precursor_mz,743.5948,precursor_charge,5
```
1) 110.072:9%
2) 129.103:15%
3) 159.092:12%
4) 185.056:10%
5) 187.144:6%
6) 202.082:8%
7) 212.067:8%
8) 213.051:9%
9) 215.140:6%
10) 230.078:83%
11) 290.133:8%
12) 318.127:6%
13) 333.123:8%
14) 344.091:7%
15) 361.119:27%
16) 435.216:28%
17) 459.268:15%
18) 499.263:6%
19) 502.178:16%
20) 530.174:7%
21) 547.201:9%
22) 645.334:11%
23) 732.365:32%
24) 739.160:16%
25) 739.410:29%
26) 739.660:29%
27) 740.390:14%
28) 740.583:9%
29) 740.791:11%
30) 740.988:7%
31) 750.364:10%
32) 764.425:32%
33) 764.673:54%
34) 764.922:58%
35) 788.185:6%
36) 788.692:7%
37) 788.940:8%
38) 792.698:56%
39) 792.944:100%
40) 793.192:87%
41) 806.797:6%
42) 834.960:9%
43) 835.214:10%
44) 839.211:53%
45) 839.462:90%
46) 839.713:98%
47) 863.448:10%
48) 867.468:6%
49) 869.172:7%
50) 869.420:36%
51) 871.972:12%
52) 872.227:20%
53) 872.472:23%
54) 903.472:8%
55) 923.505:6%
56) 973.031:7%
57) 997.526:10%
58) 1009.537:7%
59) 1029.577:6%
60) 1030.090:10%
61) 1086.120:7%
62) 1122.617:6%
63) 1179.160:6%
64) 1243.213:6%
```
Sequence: DNMWLTPLHRAVASRSEEAVQVLIKHSADVNAR
How sure: highly likely
Formula: C160H261N51O49S; Error: +4.2 ppm; Bond coverage: 8 of 32; Protein match: Serine/threonine-protein phosphatase 6 regulatory ankyrin repeat subunit B (ANKRD44, Q8N8A2); Protein positions: 71-103; Taxon: Homo sapiens; Measured neutral mass: 3712.938 Da; Order not shown by the fragments: D1-N2, L5-I24, A28-D29, V30-R33
Annotation: 110.072 Imm-H; 159.092 Imm-W; 202.082 a2; 212.067 b2-H2O; 213.051 b2-NH3; 230.078 b2; 333.123 a3; 344.091 b3-NH3; 361.119 b3; 435.216 y8++; 459.268 y4; 499.263 y9++; 530.174 b4-NH3; 547.201 b4; 645.334 y6; 732.365 y7; 869.420 y8; 997.526 y9

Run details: Sample source (organism): Homo sapiens. The peptides result from digestion with trypsin. Peptides were fragmented with HCD.